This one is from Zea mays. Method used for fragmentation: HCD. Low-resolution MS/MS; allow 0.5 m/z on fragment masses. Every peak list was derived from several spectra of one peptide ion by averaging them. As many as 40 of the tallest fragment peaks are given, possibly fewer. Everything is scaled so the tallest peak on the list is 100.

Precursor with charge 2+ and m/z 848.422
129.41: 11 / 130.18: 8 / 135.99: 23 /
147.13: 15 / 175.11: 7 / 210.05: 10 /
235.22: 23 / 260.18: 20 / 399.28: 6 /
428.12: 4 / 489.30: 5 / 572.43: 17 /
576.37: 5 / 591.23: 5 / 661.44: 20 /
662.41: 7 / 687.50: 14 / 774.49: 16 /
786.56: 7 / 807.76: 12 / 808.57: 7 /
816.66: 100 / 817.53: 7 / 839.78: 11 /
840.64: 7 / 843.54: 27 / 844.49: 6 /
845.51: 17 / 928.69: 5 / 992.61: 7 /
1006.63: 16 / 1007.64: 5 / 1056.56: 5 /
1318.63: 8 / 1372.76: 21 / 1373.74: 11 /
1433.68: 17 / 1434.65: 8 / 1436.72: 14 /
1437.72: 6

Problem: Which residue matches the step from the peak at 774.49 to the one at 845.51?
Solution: Delta = 71.02; match: alanine (A) (residue mass 71.04).

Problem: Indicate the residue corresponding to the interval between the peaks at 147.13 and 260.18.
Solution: A residue mass of 113.08, that of leucine or isoleucine (L/I), matches the observed gap of 113.05.

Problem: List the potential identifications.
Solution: RLEFDLAM[Oxidation]QSNDLK, 0.99

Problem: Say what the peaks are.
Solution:
147.13  y1
260.18  y2
399.28  b3
489.30  y4
576.37  y5
661.44  b5
662.41  b5 13C
774.49  b6
839.78  precursor-H2O²⁺
845.51  b7
992.61  b8
1436.72  b12
1437.72  b12 13C

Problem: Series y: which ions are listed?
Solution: y1, y2, y4 and y5.

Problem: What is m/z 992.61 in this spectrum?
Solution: The peak at m/z 992.61 comes from b8, that is, the first 8 residues (RLEFDLAM), charge 1+.